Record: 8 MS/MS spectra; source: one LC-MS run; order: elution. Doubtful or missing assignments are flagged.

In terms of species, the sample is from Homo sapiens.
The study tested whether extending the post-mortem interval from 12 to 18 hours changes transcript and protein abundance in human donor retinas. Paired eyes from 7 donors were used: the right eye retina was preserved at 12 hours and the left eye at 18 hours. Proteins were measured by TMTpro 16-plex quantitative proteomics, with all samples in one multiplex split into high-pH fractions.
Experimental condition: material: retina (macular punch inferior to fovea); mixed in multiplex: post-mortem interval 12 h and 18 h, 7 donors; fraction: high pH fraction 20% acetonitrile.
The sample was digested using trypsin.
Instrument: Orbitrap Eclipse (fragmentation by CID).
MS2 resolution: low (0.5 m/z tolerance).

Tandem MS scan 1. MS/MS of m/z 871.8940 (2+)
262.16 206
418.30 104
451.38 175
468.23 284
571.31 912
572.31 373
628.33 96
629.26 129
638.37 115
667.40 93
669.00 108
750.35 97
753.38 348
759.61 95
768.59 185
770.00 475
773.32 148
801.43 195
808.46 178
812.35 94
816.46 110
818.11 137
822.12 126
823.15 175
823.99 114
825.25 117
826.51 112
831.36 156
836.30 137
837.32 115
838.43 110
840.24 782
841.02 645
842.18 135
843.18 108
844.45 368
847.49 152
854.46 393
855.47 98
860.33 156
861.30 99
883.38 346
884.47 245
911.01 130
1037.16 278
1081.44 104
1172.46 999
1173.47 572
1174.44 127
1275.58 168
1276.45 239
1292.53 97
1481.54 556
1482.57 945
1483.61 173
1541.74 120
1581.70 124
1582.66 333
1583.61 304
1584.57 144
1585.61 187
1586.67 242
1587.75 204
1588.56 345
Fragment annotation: y2+ +SR at 262.16; y5+ +PPD at 571.31; y7+ +C[Carbamidomethyl]E at 860.33; y10+ +WND at 1275.58; y10++ at 638.37; b1+ +[TMTpro]-Y at 468.23; b4+ +WND at 883.38; b6+ +C[Carbamidomethyl]E at 1172.46; b9+ +PPD at 1481.54; b3-H2O+ at 750.35; y5+ isotope at 572.31; y7+ isotope at 861.30; b4+ isotope at 884.47; b6+ isotope at 1173.47
Rank 1: [TMTpro]-YWNDC[Carbamidomethyl]EPPDSR [95%]
Mods: a TMTpro tag on the N-terminus and carbamidomethylation on C5 | Protein: Histidine-rich glycoprotein (HRG, P04196)

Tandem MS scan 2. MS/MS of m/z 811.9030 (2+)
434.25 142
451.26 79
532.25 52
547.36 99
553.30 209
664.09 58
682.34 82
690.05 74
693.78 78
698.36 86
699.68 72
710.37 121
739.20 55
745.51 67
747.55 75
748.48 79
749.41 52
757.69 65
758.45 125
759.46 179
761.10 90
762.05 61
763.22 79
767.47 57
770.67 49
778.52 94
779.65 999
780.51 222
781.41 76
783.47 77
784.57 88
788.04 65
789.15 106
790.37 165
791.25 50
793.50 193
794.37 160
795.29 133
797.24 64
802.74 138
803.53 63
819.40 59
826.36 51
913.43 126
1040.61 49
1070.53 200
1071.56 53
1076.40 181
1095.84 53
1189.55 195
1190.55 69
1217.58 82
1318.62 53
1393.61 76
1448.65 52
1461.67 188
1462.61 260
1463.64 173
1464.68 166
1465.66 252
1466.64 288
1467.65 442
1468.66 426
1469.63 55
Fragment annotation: y5+ at 553.30; y6+ +E at 682.34; y7+ +G at 739.20; y8+ +S at 826.36; y9+ +S at 913.43; y10+ +Y at 1076.40; y11+ +L at 1189.55; b1+ +[TMTpro]-E at 434.25; b2+ +L at 547.36; b3+ +Y at 710.37; b7+ at 1070.53; b8+ +F at 1217.58; b11+ +SSG at 1448.65; parent-H2O++ at 802.74; b7+ isotope at 1071.56; y11+ isotope at 1190.55
Rank 1: [TMTpro]-ELYSSGEFSSGR [99%]
Mods: a TMTpro tag on the N-terminus | Protein: Integrator complex subunit 4 (INTS4, Q96HW7)

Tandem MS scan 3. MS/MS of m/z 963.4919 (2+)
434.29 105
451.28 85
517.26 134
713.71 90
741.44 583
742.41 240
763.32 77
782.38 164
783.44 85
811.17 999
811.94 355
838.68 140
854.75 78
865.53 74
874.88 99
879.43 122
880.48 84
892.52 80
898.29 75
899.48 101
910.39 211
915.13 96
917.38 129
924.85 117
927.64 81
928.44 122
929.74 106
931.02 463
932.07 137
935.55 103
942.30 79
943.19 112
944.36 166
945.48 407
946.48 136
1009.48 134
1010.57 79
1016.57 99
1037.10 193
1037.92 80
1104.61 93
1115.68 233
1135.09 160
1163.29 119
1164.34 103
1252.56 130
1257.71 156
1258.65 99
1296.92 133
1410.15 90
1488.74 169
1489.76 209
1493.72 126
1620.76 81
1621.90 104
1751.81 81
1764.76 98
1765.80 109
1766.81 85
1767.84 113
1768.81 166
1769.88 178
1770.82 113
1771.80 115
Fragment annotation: y6+ at 763.32; y7+ +F at 910.39; y8+ +V at 1009.48; y10+ +NE at 1252.56; y12+ +LQ at 1493.72; b5+ at 917.38; b6+ +V at 1016.57; b12+ at 1751.81; y7-H2O+ at 892.52; b5-H2O+ at 899.48; y8+ isotope at 1010.57
Rank 1: [TMTpro]-QLQNEVFQAEMER [90%]
Mods: a TMTpro tag on the N-terminus | Protein: UPF0606 protein KIAA1549 (KIAA1549, Q9HCM3)

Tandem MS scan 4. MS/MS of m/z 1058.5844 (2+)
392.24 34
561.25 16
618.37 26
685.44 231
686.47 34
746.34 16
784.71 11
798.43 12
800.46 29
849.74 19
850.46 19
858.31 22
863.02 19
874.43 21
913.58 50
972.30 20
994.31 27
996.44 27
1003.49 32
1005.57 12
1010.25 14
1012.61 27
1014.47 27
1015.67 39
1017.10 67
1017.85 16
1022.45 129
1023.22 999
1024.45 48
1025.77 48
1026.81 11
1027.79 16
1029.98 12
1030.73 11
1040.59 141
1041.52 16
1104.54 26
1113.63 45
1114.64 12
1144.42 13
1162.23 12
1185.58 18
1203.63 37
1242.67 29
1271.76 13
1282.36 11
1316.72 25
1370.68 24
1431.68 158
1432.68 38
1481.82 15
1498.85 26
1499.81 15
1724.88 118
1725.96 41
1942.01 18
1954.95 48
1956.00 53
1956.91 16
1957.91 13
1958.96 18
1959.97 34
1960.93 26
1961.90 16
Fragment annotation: y6+ at 685.44; y7+ +D at 800.46; y8+ +L at 913.58; y9+ +V at 1012.61; y10+ +T at 1113.63; y11+ +E at 1242.67; y12+ +Q at 1370.68; y13+ +Q at 1498.85; y15+ +PE at 1724.88; b1+ +[TMTpro]-S at 392.24; b3+ +PE at 618.37; b4+ +Q at 746.34; b5+ +Q at 874.43; b6+ +E at 1003.49; b7+ +T at 1104.54; b8+ +V at 1203.63; b9+ +L at 1316.72; b10+ +D at 1431.68; b15+ at 1942.01; b8-H2O+ at 1185.58; y6+ isotope at 686.47; y10+ isotope at 1114.64; b10+ isotope at 1432.68; y13+ isotope at 1499.81; y15+ isotope at 1725.96
Rank 1: [TMTpro]-SPEQQETVLDGNLIIR [99%]
Mods: a TMTpro tag on the N-terminus | Protein: Inter-alpha-trypsin inhibitor heavy chain H4 (ITIH4, Q14624)

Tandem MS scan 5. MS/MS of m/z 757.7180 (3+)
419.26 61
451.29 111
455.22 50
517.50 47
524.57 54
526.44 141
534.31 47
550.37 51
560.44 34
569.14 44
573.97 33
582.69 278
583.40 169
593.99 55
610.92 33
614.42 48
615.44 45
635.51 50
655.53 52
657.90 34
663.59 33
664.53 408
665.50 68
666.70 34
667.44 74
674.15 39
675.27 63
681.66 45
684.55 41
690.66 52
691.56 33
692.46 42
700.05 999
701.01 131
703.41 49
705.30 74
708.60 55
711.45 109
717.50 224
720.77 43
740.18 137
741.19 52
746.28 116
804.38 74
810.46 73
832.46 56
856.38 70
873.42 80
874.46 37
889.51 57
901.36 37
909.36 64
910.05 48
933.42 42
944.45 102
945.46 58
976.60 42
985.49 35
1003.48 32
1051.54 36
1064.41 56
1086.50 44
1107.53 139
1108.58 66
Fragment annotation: y3+ +IMR at 419.26; y4+ +D at 534.31; y7+ +IPE at 873.42; y8+ +A at 944.45; y9+ +Y at 1107.53; b6+ at 1051.54; b6++ at 526.44; b7++ +I at 582.69; b8++ +Y at 664.53; b9++ +A at 700.05; y7+ isotope at 874.46; y8+ isotope at 945.46; y9+ isotope at 1108.58
Rank 1: [TMTpro]-VEM[Oxidation]ENQIYAIPEDIMR [90%]
Mods: a TMTpro tag on the N-terminus and oxidation on M3 | Protein: Hexokinase-2 (HK2, P52789)

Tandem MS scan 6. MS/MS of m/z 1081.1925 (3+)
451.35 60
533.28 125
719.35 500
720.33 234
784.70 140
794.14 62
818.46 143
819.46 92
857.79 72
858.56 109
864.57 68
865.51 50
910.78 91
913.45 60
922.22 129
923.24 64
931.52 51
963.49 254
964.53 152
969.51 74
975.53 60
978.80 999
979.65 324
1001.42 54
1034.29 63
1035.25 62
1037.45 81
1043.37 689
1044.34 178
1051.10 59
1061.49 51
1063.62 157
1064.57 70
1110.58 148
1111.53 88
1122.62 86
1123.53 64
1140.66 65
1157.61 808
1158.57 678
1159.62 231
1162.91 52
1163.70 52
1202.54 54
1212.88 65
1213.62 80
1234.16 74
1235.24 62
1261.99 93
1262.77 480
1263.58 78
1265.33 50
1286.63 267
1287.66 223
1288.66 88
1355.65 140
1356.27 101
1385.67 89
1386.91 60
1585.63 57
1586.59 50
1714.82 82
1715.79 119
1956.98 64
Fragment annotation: y4+ at 533.28; y5+ +W at 719.35; y6+ +V at 818.46; y7+ +L at 931.52; y9+ +PE at 1157.61; y10+ +E at 1286.63; b5+ at 864.57; b6+ +V at 963.49; b7+ +F at 1110.58; b9+ +C[Carbamidomethyl]D at 1385.67; b11+ +SL at 1585.63; b12+ +E at 1714.82; b12++ at 857.79; b13++ +Q at 922.22; b14++ +L at 978.80; b15++ +E at 1043.37; b18++ +PEL at 1212.88; b19++ +V at 1261.99; b14-H2O++ at 969.51; y5+ isotope at 720.33; y6+ isotope at 819.46; b6+ isotope at 964.53; b7+ isotope at 1111.53; y9+ isotope at 1158.57; y10+ isotope at 1287.66; b11+ isotope at 1586.59
Rank 1: [TMTpro]-DLDSEVFC[Carbamidomethyl]DSLEQLEPELVWTEQR [99%]
Mods: a TMTpro tag on the N-terminus and carbamidomethylation on C8 | Protein: Isoform 2 of Acyl-CoA-binding domain-containing protein 4 (ACBD4, Q8NC06-2)

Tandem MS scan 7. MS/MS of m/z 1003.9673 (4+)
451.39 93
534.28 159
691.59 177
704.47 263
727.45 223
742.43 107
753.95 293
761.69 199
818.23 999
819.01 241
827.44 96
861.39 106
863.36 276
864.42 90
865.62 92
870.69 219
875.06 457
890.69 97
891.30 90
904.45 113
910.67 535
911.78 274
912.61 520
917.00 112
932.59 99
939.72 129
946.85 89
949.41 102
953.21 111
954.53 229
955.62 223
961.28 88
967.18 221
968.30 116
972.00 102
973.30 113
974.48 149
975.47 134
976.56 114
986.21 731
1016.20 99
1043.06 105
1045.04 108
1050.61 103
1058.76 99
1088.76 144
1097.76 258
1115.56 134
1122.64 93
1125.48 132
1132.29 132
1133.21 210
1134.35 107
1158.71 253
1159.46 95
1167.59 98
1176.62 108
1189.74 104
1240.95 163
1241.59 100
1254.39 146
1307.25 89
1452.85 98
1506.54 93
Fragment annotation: y4+ at 534.28; y7+ +SEI at 863.36; y18++ at 1097.76; y19++ +A at 1133.21; y20++ +I at 1189.74; y21++ +E at 1254.39; b5+ at 890.69; b11+ at 1506.54; b13++ +EI at 875.06; b14++ +A at 910.67; b18++ at 1132.29; b19++ +A at 1167.59; b19-H2O++ at 1158.71; y7+ isotope at 864.42
Rank 1: [TMTpro]-QLTQDDDTDAVEIAIDNTAFMDEFFSEIEETR [60%]

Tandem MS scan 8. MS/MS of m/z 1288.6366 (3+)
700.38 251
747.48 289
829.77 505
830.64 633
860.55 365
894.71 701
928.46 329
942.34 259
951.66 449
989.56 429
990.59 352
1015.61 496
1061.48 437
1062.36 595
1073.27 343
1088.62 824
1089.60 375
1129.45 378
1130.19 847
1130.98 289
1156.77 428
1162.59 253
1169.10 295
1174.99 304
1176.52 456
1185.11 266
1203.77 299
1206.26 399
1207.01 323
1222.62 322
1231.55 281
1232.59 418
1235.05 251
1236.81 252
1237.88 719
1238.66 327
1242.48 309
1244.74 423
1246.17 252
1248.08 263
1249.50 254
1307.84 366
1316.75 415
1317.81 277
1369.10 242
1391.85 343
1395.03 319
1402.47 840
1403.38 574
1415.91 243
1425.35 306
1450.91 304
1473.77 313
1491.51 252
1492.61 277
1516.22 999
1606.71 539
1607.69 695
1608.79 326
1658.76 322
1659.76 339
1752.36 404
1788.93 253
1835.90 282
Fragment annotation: y9+ at 1061.48; y13+ at 1491.51; y14+ +D at 1606.71; b4+ at 747.48; b5+ +L at 860.55; b6+ +E at 989.56; b7+ +V at 1088.62; b8+ +D at 1203.77; b9+ +L at 1316.75; b15++ at 1015.61; b16++ +D at 1073.27; b17++ +I at 1129.45; b19++ +DT at 1237.88; b22++ +TDI at 1402.47; b24++ +NL at 1516.22; b28++ at 1752.36; b7+ isotope at 1089.60; b9+ isotope at 1317.81; y13+ isotope at 1492.61
Rank 1: [TMTpro]-SLLELEVDLDNLELEDIDTTDINLDEDILDD [90%]
Mods: a TMTpro tag on the N-terminus | Protein: Coatomer subunit beta' (COPB2, P35606)